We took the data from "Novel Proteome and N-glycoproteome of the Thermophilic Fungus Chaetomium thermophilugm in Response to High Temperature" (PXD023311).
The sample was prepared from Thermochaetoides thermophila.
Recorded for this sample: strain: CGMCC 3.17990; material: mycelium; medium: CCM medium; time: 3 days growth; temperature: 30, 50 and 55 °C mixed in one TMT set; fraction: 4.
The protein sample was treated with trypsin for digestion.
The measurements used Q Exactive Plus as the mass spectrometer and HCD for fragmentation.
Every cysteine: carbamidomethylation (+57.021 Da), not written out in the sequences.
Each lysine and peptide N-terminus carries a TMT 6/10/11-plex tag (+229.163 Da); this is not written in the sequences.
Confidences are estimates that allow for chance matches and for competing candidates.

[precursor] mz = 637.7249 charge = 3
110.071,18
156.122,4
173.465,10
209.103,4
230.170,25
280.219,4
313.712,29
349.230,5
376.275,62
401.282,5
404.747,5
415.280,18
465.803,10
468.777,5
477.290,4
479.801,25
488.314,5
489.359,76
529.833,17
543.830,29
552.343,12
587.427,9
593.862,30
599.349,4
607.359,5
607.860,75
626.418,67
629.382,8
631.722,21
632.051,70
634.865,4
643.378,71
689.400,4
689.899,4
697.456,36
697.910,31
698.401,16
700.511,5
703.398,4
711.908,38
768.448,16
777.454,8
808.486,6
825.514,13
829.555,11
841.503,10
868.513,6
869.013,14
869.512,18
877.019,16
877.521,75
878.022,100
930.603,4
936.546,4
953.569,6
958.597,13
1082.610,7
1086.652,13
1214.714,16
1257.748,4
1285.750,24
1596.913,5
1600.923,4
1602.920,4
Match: KLEEQQAHLK (99%)
Molecular formula: C77[13C]12H150N19[15N]3O23
Calculated mass: 1910.1558 Da
Mass error: -1.5 ppm
Share of listed intensity explained: 66%
Cleavages seen: 9 of 9
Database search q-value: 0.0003
Residues whose order the peaks leave open: none
What each peak is: Imm-H at 110.071 | AH internal at 209.103 | cleaved tag at 230.170 | y3²⁺ at 313.712 | y4²⁺ at 349.230 | y1 at 376.275 | y5-NH3²⁺ at 404.747 | b3²⁺ at 415.280 | y6-NH3²⁺ at 468.777 | y6²⁺ at 477.290 | b4²⁺ at 479.801 | y2 at 489.359 | b5²⁺ at 543.830 | b1 at 587.427 | b6-NH3²⁺ at 599.349 | b6²⁺ at 607.860 | y3 at 626.418 | p-H2O³⁺ at 631.722 | p-NH3³⁺ at 632.051 | b7-NH3²⁺ at 634.865 | b7²⁺ at 643.378 | y4 at 697.456 | b2 at 700.511 | b8-NH3²⁺ at 703.398 | b8²⁺ at 711.908 | b9²⁺ at 768.448 | y5-NH3 at 808.486 | y5 at 825.514 | b3 at 829.555 | a4 at 930.603 | y6-NH3 at 936.546 | y6 at 953.569 | b4 at 958.597 | y7 at 1082.610 | b5 at 1086.652 | b6 at 1214.714 | a7 at 1257.748 | b7 at 1285.750